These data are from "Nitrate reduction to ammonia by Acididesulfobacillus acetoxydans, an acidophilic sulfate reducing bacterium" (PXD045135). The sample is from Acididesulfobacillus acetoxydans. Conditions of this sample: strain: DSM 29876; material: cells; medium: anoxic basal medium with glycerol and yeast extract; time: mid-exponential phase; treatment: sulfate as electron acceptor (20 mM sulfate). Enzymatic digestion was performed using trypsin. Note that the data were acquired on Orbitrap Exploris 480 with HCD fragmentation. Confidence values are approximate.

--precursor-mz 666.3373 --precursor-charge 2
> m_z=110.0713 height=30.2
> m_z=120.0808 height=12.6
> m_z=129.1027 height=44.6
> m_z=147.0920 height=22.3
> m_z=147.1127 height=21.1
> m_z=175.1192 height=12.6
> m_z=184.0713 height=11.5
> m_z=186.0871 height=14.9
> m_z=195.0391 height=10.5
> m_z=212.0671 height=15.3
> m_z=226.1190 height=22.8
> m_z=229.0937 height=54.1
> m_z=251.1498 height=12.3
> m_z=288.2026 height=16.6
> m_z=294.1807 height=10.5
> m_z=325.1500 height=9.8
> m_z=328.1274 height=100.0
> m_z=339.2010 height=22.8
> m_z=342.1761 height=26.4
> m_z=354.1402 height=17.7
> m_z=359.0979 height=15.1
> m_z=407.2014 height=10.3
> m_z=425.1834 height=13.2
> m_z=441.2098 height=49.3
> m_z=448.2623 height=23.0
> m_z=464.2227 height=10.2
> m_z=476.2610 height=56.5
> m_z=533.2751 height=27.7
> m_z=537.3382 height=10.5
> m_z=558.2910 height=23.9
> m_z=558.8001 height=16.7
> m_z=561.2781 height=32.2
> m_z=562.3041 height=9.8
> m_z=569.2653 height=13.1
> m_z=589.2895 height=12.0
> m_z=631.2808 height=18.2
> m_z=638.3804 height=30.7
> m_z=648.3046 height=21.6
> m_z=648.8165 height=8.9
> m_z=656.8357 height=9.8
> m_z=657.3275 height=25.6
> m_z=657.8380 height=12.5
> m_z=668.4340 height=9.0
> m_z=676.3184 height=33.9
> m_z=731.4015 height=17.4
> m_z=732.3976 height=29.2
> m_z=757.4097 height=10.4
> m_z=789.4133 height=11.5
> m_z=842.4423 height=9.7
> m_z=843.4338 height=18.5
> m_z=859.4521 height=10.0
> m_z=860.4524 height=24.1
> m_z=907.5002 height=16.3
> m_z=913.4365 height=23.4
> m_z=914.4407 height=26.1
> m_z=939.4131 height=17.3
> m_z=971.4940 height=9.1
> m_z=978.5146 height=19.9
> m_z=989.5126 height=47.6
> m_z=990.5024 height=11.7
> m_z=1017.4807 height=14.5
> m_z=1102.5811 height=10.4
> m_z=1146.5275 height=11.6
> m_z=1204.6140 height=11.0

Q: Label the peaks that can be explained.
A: 147.1127 (y1 +K), 294.1807 (y2 +F), 907.5002 (y8), 978.5146 (y9 +A), 558.2910 (y10++ +H), 354.1402 (b3 +TDH), 425.1834 (b4 +A), 939.4131 (b9), 129.1027 (y1-H2O), 657.3275 (p-H2O++), 110.0713 (imm(H)), 120.0808 (imm(F))

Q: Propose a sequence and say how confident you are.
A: TDHAVQTGEVFK - 99%

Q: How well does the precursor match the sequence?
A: By calculation the m/z is 666.3331, which means an error of +6.2 ppm.

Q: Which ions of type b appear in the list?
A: b3, b4 and b9.

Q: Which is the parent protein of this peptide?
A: Formylmethanofuran dehydrogenase subunit E (DEACI_1919, A0A8S0Y2V8), residues 168 to 179.

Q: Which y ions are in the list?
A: y1, y2, y8, y9 and y10.